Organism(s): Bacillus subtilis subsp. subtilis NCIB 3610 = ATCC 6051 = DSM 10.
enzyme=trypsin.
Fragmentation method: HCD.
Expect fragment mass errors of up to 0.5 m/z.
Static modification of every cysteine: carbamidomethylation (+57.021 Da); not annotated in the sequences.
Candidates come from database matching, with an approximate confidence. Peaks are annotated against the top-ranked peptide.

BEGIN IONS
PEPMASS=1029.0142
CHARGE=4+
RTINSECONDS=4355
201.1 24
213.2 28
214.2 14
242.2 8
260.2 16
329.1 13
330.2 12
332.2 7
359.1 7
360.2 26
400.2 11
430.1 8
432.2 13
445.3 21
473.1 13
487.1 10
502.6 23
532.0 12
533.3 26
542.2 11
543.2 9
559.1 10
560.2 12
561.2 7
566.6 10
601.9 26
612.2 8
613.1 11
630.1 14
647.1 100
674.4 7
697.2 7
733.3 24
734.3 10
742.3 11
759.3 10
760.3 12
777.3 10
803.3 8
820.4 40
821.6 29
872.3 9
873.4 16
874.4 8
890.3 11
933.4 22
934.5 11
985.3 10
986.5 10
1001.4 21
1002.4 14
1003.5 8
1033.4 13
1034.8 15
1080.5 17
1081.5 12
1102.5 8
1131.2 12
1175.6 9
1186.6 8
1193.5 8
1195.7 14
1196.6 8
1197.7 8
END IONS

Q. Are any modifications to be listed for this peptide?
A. No modification to report.

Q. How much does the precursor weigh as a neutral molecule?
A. 4112.028 Da. Working: subtract the proton mass 1.00728 from the m/z, then multiply by 4.

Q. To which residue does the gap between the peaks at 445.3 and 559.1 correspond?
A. Observed difference: 113.8. Matching residue: asparagine (N). Residue mass: 114.0.

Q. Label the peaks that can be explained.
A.
mz,ion
260.2,y2
432.2,y4
533.3,y5
733.3,y7
820.4,y8
933.4,y9
1080.5,y10
1195.7,y11
647.1,y12++
1033.4,y20++
201.1,b2
445.3,b4
559.1,b5
630.1,b6
777.3,b7
890.3,b8
1197.7,b23++
242.2,y2-H2O
542.2,b5-NH3
612.2,b6-H2O
613.1,b6-NH3
759.3,b7-H2O
760.3,b7-NH3
872.3,b8-H2O
873.4,b8-NH3
986.5,b9-NH3
803.3,y8-NH3 or y15++
734.3,y7 iso1
874.4,b8-NH3 iso1
934.5,y9 iso1
1081.5,y10 iso1
1196.6,y11 iso1

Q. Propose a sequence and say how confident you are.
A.
#1 TVEDNAFLLQAISGVDKMDSTSANVDVPDFLSSLTGDIK (firm)

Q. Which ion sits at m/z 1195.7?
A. m/z 1195.7 corresponds to y11, i.e. the last 11 residues (DFLSSLTGDIK), charge 1+.

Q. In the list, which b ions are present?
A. b2, b4, b5, b6, b7, b8 and b23.

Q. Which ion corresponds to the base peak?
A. m/z: 647.1 | Ion: y12++ | Description: the last 12 residues (PDFLSSLTGDIK), charge 2+